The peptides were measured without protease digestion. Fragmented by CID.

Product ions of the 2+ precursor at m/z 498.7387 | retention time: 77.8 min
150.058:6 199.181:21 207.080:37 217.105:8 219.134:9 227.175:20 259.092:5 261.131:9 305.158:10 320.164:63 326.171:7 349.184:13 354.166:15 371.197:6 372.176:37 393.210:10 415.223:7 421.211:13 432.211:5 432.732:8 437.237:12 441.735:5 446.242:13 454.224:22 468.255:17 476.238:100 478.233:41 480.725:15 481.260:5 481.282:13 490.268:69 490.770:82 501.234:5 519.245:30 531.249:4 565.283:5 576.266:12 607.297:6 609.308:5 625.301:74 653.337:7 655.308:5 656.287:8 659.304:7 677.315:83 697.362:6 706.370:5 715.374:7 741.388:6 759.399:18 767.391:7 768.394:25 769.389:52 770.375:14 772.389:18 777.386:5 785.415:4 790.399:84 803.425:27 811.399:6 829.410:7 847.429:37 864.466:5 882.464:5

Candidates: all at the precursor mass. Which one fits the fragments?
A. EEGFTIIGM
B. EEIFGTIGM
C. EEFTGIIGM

It's B: EEIFGTIGM. Looking at matched b and y ions, we get 7 for A, 12 for B and 8 for C.

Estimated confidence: secure, 99%
Annotated peaks: 150.058 y1 | 207.080 y2 | 259.092 b2 | 320.164 y3 | 354.166 b3-H2O | 372.176 b3 | 421.211 y4 | 478.233 y5 | 501.234 b4-H2O | 519.245 b4 | 576.266 b5 | 625.301 y6 | 659.304 b6-H2O | 677.315 b6 | 772.389 b7-H2O | 790.399 b7 | 829.410 b8-H2O